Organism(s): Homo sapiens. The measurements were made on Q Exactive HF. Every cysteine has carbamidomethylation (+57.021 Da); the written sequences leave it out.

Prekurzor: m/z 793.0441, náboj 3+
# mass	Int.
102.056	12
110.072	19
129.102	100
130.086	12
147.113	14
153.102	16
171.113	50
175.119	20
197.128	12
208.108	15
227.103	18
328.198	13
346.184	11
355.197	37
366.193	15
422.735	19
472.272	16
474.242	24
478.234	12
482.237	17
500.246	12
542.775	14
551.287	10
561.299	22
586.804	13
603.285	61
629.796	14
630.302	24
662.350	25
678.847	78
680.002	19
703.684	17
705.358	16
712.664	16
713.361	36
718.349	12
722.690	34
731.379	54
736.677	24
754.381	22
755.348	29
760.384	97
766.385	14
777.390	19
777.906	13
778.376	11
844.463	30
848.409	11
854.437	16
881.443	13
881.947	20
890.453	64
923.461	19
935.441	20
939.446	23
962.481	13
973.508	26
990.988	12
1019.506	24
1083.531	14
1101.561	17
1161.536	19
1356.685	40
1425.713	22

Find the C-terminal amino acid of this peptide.
Arginine, i.e. R.

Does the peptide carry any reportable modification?
Yes. What should be reported: phosphorylation on S11.

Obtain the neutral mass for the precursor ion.
Multiplying (m/z − 1.00728) by 3 gives a neutral mass of 2376.110 Da.

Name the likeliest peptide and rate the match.
LGAGGGSPEKS[+79.9663]PSAQELKEQGNR
P(correct): 0.99

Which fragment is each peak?
E immonium = 102.056, b2-H2O = 153.102, b2 = 171.113, y1 = 175.119, int. PE = 227.103, y3 = 346.184, int. PEK = 355.197, y6++ = 366.193, y7++ = 422.735, y4 = 474.242, b7-H2O = 482.237, b7 = 500.246, y9-NH3++ = 542.775, y9++ = 551.287, y10++ = 586.804, y5 = 603.285, y12++ = 678.847, y20+++ = 712.664, b16-H3PO4++ = 718.349, y6 = 731.379, y22+++ = 755.348, parent-H3PO4+++ = 760.384, y7 = 844.463, b10 = 854.437, y16-H3PO4++ = 890.453, b11-H3PO4 = 923.461, y16++ = 939.446, y18-H3PO4++ = 962.481, y8 = 973.508, y19-H3PO4++ = 990.988, y20-H3PO4++ = 1019.506, y9 = 1101.561, y12 = 1356.685, y13-H3PO4 = 1425.713